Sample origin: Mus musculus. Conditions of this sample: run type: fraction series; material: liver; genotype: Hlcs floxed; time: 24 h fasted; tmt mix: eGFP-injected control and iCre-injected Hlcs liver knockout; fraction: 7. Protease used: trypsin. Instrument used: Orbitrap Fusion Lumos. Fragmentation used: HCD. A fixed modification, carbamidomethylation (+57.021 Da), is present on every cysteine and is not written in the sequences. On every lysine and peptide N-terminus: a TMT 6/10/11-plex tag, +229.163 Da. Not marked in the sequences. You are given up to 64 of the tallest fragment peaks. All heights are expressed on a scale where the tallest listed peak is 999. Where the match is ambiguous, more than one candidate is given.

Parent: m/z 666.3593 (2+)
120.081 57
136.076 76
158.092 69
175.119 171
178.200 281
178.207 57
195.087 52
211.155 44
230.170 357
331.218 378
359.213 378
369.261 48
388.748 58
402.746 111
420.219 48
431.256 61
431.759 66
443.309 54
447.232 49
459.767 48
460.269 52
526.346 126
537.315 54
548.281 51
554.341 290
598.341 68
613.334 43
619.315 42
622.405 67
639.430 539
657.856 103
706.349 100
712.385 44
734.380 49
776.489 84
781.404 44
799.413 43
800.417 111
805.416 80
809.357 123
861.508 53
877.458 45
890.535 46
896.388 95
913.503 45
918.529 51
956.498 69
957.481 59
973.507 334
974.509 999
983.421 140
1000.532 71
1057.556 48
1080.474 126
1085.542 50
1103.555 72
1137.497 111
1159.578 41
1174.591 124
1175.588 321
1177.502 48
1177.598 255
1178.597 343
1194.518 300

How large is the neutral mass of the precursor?
Subtract 1.00728 from the m/z and multiply the result by 2: 1330.704 Da.

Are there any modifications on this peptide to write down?
None.

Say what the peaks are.
359.21 b1, 331.22 a1, 230.17 cleaved tag, 973.51 y11, 175.12 y1, 805.42 y9, 158.09 y1-17, 598.34 b4, 734.38 y8, 420.22 y4, 781.40 b7-18, 712.39 b6, 799.41 b7

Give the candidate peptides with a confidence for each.
* EPAAGGSLSGTR (0.99)

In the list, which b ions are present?
b1, b4, b6 and b7.

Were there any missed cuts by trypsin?
No missed cleavages.

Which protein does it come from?
TBC1 domain family member 10A (Tbc1d10a, P58802), residues 12 to 23.

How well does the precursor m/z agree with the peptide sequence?
The calculated m/z equals 666.3595; accordingly, the error equals -0.3 ppm.